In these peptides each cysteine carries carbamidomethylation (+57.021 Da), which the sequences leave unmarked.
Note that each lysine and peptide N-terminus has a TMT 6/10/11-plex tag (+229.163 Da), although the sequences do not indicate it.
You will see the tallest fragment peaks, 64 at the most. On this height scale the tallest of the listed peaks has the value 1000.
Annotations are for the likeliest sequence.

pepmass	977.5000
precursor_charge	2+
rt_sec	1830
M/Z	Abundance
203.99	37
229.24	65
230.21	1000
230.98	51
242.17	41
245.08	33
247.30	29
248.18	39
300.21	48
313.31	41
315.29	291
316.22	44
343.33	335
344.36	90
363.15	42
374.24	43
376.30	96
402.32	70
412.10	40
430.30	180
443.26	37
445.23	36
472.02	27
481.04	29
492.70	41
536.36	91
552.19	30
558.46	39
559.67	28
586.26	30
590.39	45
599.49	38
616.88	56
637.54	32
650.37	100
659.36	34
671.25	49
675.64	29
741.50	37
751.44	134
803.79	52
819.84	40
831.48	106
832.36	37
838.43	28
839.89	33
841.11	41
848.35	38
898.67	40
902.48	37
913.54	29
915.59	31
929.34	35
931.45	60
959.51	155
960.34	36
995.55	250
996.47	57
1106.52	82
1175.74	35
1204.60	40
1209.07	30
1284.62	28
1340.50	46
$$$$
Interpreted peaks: 343.33 is b_1, 315.29 is a_1, 995.55 is y_6, 430.30 is b_2, 959.51 is b_7, 751.44 is y_4, 831.48 is b_6, 650.37 is y_3, 376.30 is y_1, 536.36 is y_2, 1106.52 is y_7-17, 402.32 is a_2, 996.47 is y_6 13C, 832.36 is b_6 13C, 960.34 is b_7 13C
Leading candidate: ISPSGCQPFTNCK
Match probability: 0.99
PTMs: only the fixed ones
Formula: C78[13C]8H138N20[15N]2O25S2
Monoisotopic mass: 1952.9854 Da
Error: +0.0 ppm
Matched intensity: 41%
Bond coverage: 8 of 12
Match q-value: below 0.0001
Protein match: E3 ubiquitin-protein ligase TRIM31 (Trim31, Q8R0K2)
Location: 433-445
Measured neutral mass: 1952.985 Da
Residues the ladder does not order: P3-C6, P8-F9

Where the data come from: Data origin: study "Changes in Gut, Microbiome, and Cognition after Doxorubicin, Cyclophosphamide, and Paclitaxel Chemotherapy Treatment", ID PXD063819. Source organism: Mus musculus. Enzyme used for proteolysis: trypsin. The measurements were made on Orbitrap Eclipse. Fragment tolerance: 0.5 m/z.